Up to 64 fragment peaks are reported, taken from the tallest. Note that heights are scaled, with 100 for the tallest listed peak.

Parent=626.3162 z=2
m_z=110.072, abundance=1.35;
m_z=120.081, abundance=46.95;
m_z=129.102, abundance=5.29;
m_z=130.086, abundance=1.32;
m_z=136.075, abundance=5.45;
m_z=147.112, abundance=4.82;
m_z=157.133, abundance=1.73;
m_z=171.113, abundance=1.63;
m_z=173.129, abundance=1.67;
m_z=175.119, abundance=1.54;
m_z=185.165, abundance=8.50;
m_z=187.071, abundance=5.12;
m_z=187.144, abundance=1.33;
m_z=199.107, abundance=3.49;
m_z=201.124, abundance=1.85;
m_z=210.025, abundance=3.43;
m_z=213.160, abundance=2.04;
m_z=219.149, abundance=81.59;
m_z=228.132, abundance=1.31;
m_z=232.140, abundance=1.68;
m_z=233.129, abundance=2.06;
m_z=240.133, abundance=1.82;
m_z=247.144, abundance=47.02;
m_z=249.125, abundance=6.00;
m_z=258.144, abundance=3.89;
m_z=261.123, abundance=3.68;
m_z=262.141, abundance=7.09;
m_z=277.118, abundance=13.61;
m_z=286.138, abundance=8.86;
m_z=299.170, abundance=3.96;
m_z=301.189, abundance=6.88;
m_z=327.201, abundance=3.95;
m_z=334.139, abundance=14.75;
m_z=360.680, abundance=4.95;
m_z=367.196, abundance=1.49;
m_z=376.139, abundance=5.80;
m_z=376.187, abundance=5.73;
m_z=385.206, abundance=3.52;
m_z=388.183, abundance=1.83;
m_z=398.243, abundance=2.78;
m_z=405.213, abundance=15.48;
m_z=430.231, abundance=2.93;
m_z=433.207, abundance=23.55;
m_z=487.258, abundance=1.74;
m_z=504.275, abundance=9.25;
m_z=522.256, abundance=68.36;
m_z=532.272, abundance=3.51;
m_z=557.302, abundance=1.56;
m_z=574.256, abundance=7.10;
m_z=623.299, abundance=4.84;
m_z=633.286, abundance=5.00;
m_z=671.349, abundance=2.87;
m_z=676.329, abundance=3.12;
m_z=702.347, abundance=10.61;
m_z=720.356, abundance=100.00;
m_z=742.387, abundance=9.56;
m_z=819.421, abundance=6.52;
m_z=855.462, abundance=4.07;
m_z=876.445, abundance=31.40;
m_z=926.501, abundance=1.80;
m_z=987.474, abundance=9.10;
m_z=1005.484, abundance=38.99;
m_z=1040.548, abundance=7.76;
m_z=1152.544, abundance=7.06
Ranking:
- VFEGVPTPYDK - 99%
Modified residues: none | Elemental formula: C59H86N12O18 | Precursor error: -0.4 ppm | Backbone bonds with an ion: 9 of 10 | Order not fixed by the main ion series: P8-Y9
Marked peaks: imm F 120.081, y1-H2O 129.102, y1-NH3 130.086, imm Y 136.075, y1 147.112, PT-CO internal 171.113, EG internal 187.071, PT internal 199.107, a2 219.149, PY-CO internal 233.129, b2 247.144, FE-CO internal 249.125, PY internal 261.123, y2 262.141, FE internal 277.118, EGV internal 286.138, FEG internal 334.139, y6^2+ 360.680, b3 376.187, a4 405.213, b4 433.207, y4 522.256, b5 532.272, y5 623.299, y6-H2O 702.347, y6 720.356, y7 819.421, y8 876.445, y9-H2O 987.474, y9 1005.484, y10 1152.544

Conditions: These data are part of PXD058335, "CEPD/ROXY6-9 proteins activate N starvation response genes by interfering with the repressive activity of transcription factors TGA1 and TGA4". The sample derives from Arabidopsis thaliana. Roots labeled with 150 µM biotin for 1 h; streptavidin bead enrichment of biotinylated proteins, SDS-PAGE in-gel trypsin digest, C18 StageTip cleanup; nanoLC-MS/MS on Q Exactive HF, DDA top10 HCD. Recorded for this sample: strain: Col-0; material: root; treatment: biotin 150 µM, 1 h; extract: streptavidin pull-down of biotinylated proteins. Proteolytic enzyme: trypsin. For these measurements the instrument was Q Exactive HF. The peak lists were processed by MaxQuant, which moves fragments of known charge to their 1+ m/z.